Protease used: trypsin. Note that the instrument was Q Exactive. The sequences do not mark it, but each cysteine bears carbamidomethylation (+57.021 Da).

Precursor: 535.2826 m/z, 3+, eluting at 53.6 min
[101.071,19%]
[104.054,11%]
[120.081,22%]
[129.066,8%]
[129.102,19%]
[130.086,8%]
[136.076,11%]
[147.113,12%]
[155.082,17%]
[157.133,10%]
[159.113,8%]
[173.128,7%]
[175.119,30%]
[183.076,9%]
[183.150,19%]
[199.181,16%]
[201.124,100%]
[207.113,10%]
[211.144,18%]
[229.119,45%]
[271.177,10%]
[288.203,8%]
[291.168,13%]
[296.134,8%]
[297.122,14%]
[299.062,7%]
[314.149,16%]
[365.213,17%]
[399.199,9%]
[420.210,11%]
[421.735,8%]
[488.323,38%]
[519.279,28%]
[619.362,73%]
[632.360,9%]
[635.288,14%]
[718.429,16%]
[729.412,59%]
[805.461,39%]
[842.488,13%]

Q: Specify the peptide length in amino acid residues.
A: The peptide has 14 residues.

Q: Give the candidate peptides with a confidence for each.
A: QANQQTQSVMSLLR
Certainty: firm

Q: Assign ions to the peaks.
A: 619.362 y5; 805.461 y7; 488.323 y4; 175.119 y1; 101.071 a1; 314.149 b3; 718.429 y6; 297.122 b3-17; 104.054 immonium M; 271.177 y2-17; 183.076 b2-17; 288.203 y2; 296.134 b3-18

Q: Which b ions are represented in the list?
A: b3.